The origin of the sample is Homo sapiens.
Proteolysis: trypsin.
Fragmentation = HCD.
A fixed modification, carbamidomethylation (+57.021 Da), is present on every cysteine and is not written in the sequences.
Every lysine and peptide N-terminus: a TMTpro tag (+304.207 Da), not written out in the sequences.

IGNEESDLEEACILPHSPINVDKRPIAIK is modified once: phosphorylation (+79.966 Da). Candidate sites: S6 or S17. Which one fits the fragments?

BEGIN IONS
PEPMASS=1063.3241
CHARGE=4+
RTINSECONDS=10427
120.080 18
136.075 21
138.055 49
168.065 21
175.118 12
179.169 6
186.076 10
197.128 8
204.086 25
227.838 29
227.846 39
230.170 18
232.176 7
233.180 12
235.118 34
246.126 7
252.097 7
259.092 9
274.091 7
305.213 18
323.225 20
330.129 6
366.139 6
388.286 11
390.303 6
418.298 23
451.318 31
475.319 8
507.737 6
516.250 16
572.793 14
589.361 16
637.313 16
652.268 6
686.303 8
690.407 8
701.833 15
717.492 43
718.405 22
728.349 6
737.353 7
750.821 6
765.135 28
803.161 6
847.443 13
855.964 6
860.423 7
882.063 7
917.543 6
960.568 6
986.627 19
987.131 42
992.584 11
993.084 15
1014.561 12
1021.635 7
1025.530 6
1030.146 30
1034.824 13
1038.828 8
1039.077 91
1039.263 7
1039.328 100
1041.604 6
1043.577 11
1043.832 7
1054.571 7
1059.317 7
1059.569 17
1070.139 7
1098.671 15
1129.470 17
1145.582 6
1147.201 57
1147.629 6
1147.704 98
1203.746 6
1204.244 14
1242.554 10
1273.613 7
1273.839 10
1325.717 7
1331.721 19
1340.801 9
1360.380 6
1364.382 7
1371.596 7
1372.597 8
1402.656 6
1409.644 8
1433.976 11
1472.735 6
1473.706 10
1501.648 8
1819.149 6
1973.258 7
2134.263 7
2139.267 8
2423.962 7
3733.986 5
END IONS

Ion(s) y(15)+++ at 765.135, y(13)++ at 1030.146 and y(15)++ at 1147.201: match for S6, no match for S17. Answer: S6 (IGNEES[Phospho]DLEEACILPHSPINVDKRPIAIK).

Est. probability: 99%
Fragment ions:
305.213: whole tag
330.129: EEA internal
390.303: a(1)
418.298: b(1)
451.318: y(1)
475.319: b(2)
589.361: b(3)
690.407: a(4)
717.492: y(7)++
718.405: b(4)
765.135: y(15)+++
847.443: b(5)
917.543: y(19)+++
960.568: y(20)+++
986.627: y(12)++
987.131: y(12)++ M+1
1021.635: y(13)-NH3++
1030.146: y(13)++
1038.828: precursor-H3PO4++++
1098.671: y(14)++
1129.470: b(7)
1147.201: y(15)++
1147.704: y(15)++ M+1
1203.746: y(16)++
1204.244: y(16)++ M+1
1242.554: b(8)
1273.613: b(9)-H3PO4
1371.596: b(9)
1372.597: b(9) M+1
1402.656: b(10)-H3PO4
1433.976: y(7)
1473.706: b(11)-H3PO4